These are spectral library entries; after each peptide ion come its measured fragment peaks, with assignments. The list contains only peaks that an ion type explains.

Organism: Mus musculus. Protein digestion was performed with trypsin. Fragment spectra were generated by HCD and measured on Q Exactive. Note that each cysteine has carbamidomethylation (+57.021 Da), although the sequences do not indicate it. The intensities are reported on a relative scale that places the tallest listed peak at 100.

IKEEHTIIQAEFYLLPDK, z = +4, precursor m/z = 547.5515
183.15 5 (internal-LP-CO)
199.18 32 (internal-II-CO)
211.14 4 (internal-LP)
213.09 9 (internal-PD)
227.18 17 (internal-II)
242.15 4 (internal-IQ)
262.14 20 (y2)
311.14 5 (internal-FY)
341.18 6 (y3-H2O)
359.19 100 (y3)
426.24 6 (b7^2)
472.28 34 (y4)
482.77 5 (b8^2)
582.33 23 (b10^2)
585.37 30 (y5)
646.85 10 (b11^2)
748.43 16 (y6)
793.39 17 (b13-NH3^2)
851.46 9 (b7)
Chance of being right: 99%

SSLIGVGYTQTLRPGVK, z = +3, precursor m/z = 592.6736
129.10 14 (y1-H2O)
130.09 6 (y1-NH3)
136.08 19 (immonium Y)
147.08 9 (a2)
147.11 9 (y1)
157.10 6 (internal-GV)
171.11 5 (internal-IG)
173.13 14 (internal-SL-CO)
175.07 10 (b2)
193.10 11 (internal-GY-CO)
201.12 7 (internal-SL)
214.12 9 (internal-GVG)
221.09 5 (internal-GY)
270.14 58 (b3-H2O)
288.16 27 (b3)
400.26 27 (y4)
500.30 16 (y9^2)
556.36 13 (y5)
581.83 8 (y10^2)
601.34 10 (y11-H2O^2)
610.34 45 (y11^2)
659.88 19 (y12^2)
669.44 14 (y6)
679.38 7 (y13-H2O^2)
688.39 100 (y13^2)
736.42 5 (y14-NH3^2)
744.93 47 (y14^2)
770.49 24 (y7)
801.47 10 (y15^2)
898.54 22 (y8)
999.59 43 (y9)
1162.65 6 (y10)
1219.68 19 (y11)
Chance of being right: 99%

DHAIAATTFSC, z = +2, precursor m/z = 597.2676
86.10 100 (immonium L/I)
110.07 8 (immonium H)
120.08 44 (immonium F)
133.04 10 (immonium C(cam))
179.05 88 (y1)
253.09 7 (b2)
266.08 69 (y2)
324.13 27 (b3)
437.22 18 (b4)
508.25 9 (b5)
579.29 18 (b6)
662.32 16 (b7-H2O)
763.37 9 (b8-H2O)
781.38 5 (b8)
Chance of being right: 99%